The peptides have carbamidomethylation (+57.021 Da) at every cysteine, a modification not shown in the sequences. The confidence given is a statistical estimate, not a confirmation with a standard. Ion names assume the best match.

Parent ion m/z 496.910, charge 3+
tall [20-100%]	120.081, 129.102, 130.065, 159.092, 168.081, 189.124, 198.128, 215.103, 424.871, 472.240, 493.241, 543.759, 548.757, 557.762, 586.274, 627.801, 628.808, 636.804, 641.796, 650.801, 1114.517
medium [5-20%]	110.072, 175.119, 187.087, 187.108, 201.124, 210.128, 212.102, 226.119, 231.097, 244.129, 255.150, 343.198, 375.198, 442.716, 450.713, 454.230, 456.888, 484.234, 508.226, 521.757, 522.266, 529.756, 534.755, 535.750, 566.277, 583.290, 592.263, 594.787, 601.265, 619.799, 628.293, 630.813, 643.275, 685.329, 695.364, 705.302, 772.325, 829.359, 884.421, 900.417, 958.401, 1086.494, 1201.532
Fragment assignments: 557.762 b10^2+, 159.092 W immonium, 650.801 b11^2+, 548.757 b10-H2O^2+, 1114.517 b10, 628.808 y11-H2O^2+, 189.124 y2, 215.103 b2, 472.240 b4, 493.241 b9^2+, 641.796 b11-H2O^2+, 120.081 F immonium, 484.234 b9-H2O^2+, 110.072 H immonium, 442.716 b8^2+, 187.108 a2, 244.129 int DK, 231.097 int TE, 884.421 b8, 343.198 b3, 375.198 y3, 454.230 b4-H2O
Possible peptides:
  VDKEGAFHTEWLG - firm, 99%
Mods: none; Formula: C68H97N17O21; Calculated mass: 1487.7045 Da; Explained intensity: 44%; Cleavages seen: 7 of 12

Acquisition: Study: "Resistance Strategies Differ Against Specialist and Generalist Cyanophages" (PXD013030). The study examines how naturally resistant marine Synechococcus cyanobacteria resist infection by specialist and generalist cyanophages, and whether resistance acts outside the cell (blocking entry) or inside it (arrest during infection). Proteomics was run on cyanobacterial cultures infected with cyanophages, plus an uninfected culture. The protease here was trypsin. Instrument used: Q Exactive. Fragmentation used: HCD.